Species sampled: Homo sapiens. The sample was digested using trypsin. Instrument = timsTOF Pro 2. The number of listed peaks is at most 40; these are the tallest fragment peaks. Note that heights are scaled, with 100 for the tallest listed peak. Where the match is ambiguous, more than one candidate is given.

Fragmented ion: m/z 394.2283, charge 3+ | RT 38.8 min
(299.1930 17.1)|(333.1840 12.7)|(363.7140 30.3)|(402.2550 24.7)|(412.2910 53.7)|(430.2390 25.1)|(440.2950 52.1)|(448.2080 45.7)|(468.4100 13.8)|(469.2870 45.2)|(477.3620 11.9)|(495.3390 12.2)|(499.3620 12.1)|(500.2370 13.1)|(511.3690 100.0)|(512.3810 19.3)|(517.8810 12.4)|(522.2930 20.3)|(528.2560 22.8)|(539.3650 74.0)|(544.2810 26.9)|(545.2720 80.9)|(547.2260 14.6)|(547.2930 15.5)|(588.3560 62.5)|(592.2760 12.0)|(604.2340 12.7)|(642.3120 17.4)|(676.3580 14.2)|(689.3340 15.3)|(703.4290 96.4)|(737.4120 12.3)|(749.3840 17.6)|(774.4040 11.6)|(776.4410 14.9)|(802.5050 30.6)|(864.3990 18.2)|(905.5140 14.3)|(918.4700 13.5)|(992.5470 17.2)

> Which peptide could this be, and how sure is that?
1. IRGLVPPN(+0.98)ASR (98%)

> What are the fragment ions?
[(333.1840, "y(3)"), (440.2950, "b(4)"), (448.2080, "y(4)"), (511.3690, "a(5)"), (539.3650, "b(5)"), (545.2720, "y(5)"), (642.3120, "y(6)")]

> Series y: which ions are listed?
y3, y4, y5 and y6.